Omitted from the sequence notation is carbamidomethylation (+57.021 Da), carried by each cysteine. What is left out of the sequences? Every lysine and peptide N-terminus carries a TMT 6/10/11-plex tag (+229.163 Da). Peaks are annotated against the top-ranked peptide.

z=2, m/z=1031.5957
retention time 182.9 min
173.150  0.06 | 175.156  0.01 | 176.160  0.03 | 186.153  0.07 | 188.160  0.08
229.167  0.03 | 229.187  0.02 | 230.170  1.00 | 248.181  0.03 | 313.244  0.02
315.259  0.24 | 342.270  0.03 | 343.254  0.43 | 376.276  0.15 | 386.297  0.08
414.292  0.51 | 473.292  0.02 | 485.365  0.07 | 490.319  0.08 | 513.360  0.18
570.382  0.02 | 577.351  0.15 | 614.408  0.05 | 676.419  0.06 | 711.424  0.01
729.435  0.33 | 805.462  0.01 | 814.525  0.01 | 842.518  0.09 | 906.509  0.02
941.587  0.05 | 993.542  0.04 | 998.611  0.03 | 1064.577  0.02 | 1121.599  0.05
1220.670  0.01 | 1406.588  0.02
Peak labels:
376.276 → y1 +K
490.319 → y2 +N
577.351 → y3 +S
676.419 → y4 +V
805.462 → y5 +E
906.509 → y6 +T
993.542 → y7 +S
1064.577 → y8 +A
1121.599 → y9 +G
1220.670 → y10 +V
343.254 → b1 +L
414.292 → b2 +A
513.360 → b3 +V
614.408 → b4 +T
729.435 → b5 +D
842.518 → b6 +L
941.587 → b7 +V
998.611 → b8 +G
473.292 → y2-NH3
711.424 → b5-H2O
315.259 → a1
386.297 → a2
485.365 → a3
814.525 → a6
230.170 → cleaved tag
Call: LAVTDLVGASTEVSNK
Certainty: 0.99
Modifications: only the fixed ones | Elemental formula: C84[13C]8H158N20[15N]2O30 | Mass error: +2.2 ppm | Intensity explained: 90% | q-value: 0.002

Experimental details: Organism: Emiliania huxleyi. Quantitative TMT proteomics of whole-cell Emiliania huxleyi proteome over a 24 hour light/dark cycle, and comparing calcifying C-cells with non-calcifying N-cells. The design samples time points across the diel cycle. The enzyme used for digestion was trypsin. The spectra come from Q Exactive HF, and fragmentation was by HCD.